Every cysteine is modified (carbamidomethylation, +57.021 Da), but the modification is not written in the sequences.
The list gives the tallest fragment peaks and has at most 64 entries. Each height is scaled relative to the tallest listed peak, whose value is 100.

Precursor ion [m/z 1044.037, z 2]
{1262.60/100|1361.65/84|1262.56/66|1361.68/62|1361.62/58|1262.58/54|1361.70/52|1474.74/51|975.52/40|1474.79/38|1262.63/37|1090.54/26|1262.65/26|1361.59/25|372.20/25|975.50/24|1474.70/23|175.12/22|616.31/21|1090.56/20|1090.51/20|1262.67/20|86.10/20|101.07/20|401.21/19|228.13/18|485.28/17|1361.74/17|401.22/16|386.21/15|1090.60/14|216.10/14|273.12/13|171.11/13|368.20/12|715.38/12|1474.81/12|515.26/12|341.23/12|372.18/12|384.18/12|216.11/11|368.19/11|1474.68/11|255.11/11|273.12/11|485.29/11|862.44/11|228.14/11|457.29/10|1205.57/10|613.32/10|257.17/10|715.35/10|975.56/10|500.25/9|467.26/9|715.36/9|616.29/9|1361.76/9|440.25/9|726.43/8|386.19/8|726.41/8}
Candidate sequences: {"IGSQVQIVGDDLFVTNPER": "very strong"}
Molecular formula: C91H147N25O31
Explained intensity: 37%
Bond coverage: 15 of 18
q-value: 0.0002
Taxon: Streptomyces globisporus
Observed mass: 2086.059 Da
Stretches of unproven order: I1-G2, S3-Q4, P17-E18
Peak labels: [(86.10, "imm(L/I)"), (171.11, "b2+"), (175.12, "y1+"), (255.11, "int. GSQ-H2O"), (273.12, "int. GSQ"), (368.19, "b4-H2O+"), (384.18, "y3-NH3+"), (386.21, "b4+"), (401.21, "y3+"), (467.26, "b5-H2O+"), (485.28, "b5+"), (515.26, "y4+"), (613.32, "b6+"), (616.31, "y5+"), (715.38, "y6+"), (726.41, "b7+"), (862.44, "y7+"), (975.52, "y8+"), (1090.56, "y9+"), (1205.57, "y10+"), (1262.60, "y11+"), (1361.68, "y12+"), (1474.74, "y13+")]

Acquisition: The sample was sourced from Streptomyces globisporus. Experimental condition: material: mycelium; setting: rhizosphere isolate of wild medicinal plants; medium: ISP-4 broth; time: 3 days growth; extract: intracellular proteins, tryptic digest. Peptides were produced with trypsin as the protease. Data acquired on TripleTOF 5600.